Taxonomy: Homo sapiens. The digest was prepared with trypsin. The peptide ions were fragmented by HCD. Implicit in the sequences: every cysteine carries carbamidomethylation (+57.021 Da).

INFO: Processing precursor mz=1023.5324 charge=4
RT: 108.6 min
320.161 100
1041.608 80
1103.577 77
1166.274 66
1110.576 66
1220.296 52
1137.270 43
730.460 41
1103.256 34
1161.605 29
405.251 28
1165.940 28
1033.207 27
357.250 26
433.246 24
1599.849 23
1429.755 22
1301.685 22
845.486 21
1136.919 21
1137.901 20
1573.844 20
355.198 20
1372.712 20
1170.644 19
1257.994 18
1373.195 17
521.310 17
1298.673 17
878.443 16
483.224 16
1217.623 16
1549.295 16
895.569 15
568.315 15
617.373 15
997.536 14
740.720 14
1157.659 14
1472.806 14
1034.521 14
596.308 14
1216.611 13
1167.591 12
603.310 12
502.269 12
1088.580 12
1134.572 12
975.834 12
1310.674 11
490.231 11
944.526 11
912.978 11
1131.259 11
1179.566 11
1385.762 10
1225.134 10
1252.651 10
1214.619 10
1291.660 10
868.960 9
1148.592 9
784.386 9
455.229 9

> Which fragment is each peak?
320.161 (b3) | 1041.608 (y9) | 1166.274 (y31+++ 13C) | 1110.576 (y20++) | 1220.296 (y32+++) | 730.460 (y6) | 1103.256 (y29+++) | 405.251 (a4) | 1165.940 (y31+++) | 1033.207 (y27+++) | 433.246 (b4) | 1599.849 (y14) | 1429.755 (y12) | 1301.685 (y11) | 845.486 (y7) | 1136.919 (y30+++) | 355.198 (internal PEK) | 1170.644 (y10) | 1257.994 (y33+++) | 521.310 (y9++) | 1298.673 (y23++) | 1549.295 (y27++) | 568.315 (a5) | 617.373 (y5) | 997.536 (y18++) | 740.720 (y20+++) | 596.308 (b5) | 1216.611 (y22-NH3++) | 502.269 (internal PEKF) | 1134.572 (b20++) | 1225.134 (y22++) | 868.960 (y15++) | 784.386 (b7)

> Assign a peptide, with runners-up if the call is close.
YGVIYSTPLPEKFFQTPEGLSHGIQMEPVDLTVNKR (99%)

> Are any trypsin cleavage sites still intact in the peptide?
The number of missed sites is 2: after K12 and K35.

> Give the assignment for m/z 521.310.
The m/z 521.310 peak is y9++, meaning the last 9 residues (PVDLTVNKR), charge 2+.